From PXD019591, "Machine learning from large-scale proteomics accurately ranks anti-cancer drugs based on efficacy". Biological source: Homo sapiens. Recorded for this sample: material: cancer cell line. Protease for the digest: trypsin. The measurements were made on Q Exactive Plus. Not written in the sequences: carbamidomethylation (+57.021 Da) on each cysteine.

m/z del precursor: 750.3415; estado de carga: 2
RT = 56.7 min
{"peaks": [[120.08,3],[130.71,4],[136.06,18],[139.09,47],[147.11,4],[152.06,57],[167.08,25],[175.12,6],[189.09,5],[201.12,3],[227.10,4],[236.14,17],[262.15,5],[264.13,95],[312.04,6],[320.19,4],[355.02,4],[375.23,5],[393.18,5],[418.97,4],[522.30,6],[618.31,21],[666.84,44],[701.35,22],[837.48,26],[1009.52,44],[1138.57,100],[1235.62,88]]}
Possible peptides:
* S[+79.9663]PPEGDTTLFLSR 99%
Calculated mass: 1498.6705 Da; Error: -1.4 ppm; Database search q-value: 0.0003; Protein: Death-inducer obliterator 1 (DIDO1, Q9BTC0); Position in protein: 1040-1052; Residues the ladder does not order: G5-D6, T7-L9
Labelled peaks:
ion	m/z
y1	175.12
y2	262.15
y3	375.23
y4	522.30
y7	837.48
y9	1009.52
y10	1138.57
y11	1235.62
y11²⁺	618.31
y12²⁺	666.84
b2-H3PO4	167.08
b3-H3PO4	264.13
b4-H3PO4	393.18
precursor-H3PO4²⁺	701.35
internal-LS	201.12
internal-PE	227.10
Imm-F	120.08